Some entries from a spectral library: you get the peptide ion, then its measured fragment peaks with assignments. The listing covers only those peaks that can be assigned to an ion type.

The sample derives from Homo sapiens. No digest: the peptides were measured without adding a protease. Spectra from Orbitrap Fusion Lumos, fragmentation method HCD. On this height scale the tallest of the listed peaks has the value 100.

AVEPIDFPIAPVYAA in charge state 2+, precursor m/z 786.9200
120.081	22	imm. F
136.076	100	imm. Y
143.118	21	a2
161.092	10	y2
171.113	24	b2
268.166	17	int APV
282.182	16	int PIA
300.154	11	b3
324.155	25	y3
326.171	32	int VEP
360.193	36	int PVY
431.229	23	int APVY
473.239	21	int PIDF
478.305	17	int PIAPV
520.275	42	y5
591.312	14	y6
607.307	12	b6-H2O
772.387	25	b7
801.450	15	y8
982.527	14	b9
1053.563	49	b10
1249.686	18	b12
Conf.: 99%